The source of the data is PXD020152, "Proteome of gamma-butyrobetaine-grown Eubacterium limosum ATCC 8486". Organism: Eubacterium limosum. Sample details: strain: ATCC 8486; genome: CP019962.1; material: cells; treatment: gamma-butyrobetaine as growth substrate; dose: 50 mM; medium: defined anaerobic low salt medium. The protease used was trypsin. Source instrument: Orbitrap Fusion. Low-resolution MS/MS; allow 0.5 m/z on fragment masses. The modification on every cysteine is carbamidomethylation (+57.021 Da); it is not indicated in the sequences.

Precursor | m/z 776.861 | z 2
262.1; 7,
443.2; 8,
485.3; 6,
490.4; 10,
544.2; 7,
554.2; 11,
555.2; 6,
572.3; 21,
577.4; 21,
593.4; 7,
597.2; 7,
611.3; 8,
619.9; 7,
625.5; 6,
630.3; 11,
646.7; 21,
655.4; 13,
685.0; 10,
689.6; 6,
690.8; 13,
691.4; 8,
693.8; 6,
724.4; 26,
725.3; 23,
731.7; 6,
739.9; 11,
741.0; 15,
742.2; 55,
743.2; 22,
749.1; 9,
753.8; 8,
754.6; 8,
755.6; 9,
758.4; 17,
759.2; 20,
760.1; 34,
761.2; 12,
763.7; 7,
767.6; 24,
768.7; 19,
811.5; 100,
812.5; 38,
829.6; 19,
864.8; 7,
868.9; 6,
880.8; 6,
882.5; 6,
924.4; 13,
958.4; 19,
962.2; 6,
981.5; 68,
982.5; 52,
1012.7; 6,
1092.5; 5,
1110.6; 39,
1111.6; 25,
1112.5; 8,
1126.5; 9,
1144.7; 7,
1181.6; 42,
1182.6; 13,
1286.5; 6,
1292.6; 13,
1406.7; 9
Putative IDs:
1. DGAQAEGISFSVEDK (99%)
Elemental formula: C65H101N17O27
Matched intensity: 62%
Backbone bonds with an ion: 12 of 14
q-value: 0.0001
Observed mass: 1551.707 Da
Order not shown by the fragments: D1-G2, V12-E13
Ion assignments: 262.1 = y2, 490.4 = y4, 577.4 = y5, 724.4 = y6, 811.5 = y7, 924.4 = y8, 981.5 = y9, 1110.6 = y10, 1181.6 = y11, 655.4 = y12^2, 690.8 = y13^2, 443.2 = b5, 572.3 = b6, 742.2 = b8, 1406.7 = b14, 1092.5 = y10-H2O, 1292.6 = y12-NH3, 554.2 = b6-H2O, 611.3 = b7-H2O, 958.4 = b10-H2O, 1144.7 = b12-H2O, 544.2 = a6, 743.2 = b8 M+1, 812.5 = y7 M+1, 982.5 = y9 M+1, 1111.6 = y10 M+1, 1182.6 = y11 M+1